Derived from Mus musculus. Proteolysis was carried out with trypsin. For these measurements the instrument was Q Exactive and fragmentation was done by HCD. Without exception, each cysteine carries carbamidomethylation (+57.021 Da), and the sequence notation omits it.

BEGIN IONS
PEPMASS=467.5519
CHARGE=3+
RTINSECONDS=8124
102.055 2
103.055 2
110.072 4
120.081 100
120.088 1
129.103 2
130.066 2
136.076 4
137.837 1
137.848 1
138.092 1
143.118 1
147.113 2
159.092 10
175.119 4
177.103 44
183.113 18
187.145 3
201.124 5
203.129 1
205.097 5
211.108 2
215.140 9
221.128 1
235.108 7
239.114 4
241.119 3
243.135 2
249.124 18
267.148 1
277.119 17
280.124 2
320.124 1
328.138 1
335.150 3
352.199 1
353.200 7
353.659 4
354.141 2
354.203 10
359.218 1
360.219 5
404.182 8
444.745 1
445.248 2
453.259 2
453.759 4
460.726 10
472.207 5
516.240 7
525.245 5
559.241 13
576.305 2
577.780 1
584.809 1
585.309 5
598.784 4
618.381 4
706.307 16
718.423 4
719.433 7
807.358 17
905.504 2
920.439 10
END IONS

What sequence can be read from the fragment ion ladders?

Precursor m/z 467.5519, charge 3+, neutral mass 1399.634 Da.

y series | from C-terminus | start H2O + H+ (19.018):
y1 175.119: +156.101 = R
y2 335.150: +160.031 = C(+57.02)
y3 472.207: +137.057 = H
y4 559.241: +87.034 = S
y5 706.307: +147.066 = F
y6 807.358: +101.051 = T
y7 920.439: +113.081 = L/I
Delta mass, final y ion to intact peptide (MH+): 480.20 = a gap, not read here

What the steps support is (480.20 Da)LTFSHCR; they leave the rest open. I and L are not distinguished.

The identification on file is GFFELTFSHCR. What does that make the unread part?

480.20 Da is GFFE, whose residues add up to 480.201.
The whole peptide comes to 1399.634 Da, against 1399.634 measured.

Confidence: secure, 99%
Marked peaks: 102.055 -> Imm-E, 110.072 -> Imm-H, 120.081 -> Imm-F, 175.119 -> y1, 177.103 -> a2, 187.145 -> LT-CO internal, 205.097 -> b2, 215.140 -> LT internal, 221.128 -> TF-CO internal, 235.108 -> FS internal, 243.135 -> EL internal, 249.124 -> TF internal, 277.119 -> FE internal, 280.124 -> y4^2, 335.150 -> y2, 353.659 -> y5^2, 404.182 -> y6^2, 460.726 -> y7^2, 472.207 -> y3, 516.240 -> y8-H2O^2, 525.245 -> y8^2, 559.241 -> y4, 598.784 -> y9^2, 706.307 -> y5, 807.358 -> y6, 920.439 -> y7